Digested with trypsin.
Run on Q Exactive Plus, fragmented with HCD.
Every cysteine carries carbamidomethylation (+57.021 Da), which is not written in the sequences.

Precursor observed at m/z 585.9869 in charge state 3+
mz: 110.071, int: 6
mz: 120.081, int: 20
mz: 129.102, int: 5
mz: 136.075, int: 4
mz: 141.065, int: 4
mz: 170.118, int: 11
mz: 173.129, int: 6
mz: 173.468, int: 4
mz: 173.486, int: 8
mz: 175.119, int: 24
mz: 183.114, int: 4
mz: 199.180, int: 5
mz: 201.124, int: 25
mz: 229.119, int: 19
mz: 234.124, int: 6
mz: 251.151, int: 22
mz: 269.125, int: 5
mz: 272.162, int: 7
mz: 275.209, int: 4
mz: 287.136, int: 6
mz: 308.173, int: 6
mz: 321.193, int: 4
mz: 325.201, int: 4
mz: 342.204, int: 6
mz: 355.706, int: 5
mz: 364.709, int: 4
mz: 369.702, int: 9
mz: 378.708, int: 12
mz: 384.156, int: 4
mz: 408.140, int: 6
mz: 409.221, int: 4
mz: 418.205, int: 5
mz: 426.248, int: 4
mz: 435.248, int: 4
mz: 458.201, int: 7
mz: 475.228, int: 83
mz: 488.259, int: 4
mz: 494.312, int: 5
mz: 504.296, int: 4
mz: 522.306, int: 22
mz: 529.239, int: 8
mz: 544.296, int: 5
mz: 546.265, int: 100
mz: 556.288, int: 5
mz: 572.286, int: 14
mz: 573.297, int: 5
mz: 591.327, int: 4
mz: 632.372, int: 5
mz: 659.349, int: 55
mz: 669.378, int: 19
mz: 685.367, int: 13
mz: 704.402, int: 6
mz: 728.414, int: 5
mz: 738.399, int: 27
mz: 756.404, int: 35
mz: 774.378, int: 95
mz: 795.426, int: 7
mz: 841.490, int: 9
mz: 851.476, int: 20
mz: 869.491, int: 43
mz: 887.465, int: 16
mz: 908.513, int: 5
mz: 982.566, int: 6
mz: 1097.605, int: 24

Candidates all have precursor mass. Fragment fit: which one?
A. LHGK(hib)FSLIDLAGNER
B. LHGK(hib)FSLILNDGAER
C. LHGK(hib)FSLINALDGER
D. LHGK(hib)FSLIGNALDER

Answer: A

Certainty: 90%
Peak annotations:
| m/z | ion |
|---|---|
| 110.071 | Imm-H |
| 120.081 | Imm-F |
| 173.129 | internal SL-28 |
| 175.119 | y1 |
| 183.114 | internal SL-18 |
| 201.124 | internal SL |
| 229.119 | internal ID |
| 251.151 | b2 |
| 272.162 | internal GK(hib) |
| 287.136 | y2-17 |
| 308.173 | b3 |
| 342.204 | internal LID |
| 369.702 | b6-18(2+) |
| 378.708 | b6(2+) |
| 409.221 | internal HGK(hib) |
| 418.205 | y3 |
| 426.248 | b7-18(2+) |
| 435.248 | b7(2+) |
| 458.201 | y4-17 |
| 475.228 | y4 |
| 494.312 | a4 |
| 504.296 | b4-18 |
| 522.306 | b4 |
| 529.239 | y5-17 |
| 544.296 | y10(2+) |
| 546.265 | y5 |
| 556.288 | internal HGK(hib)F |
| 659.349 | y6 |
| 669.378 | b5 |
| 728.414 | a6 |
| 738.399 | b6-18 |
| 756.404 | b6 |
| 774.378 | y7 |
| 851.476 | b7-18 |
| 869.491 | b7 |
| 887.465 | y8 |
| 982.566 | b8 |
| 1097.605 | b9 |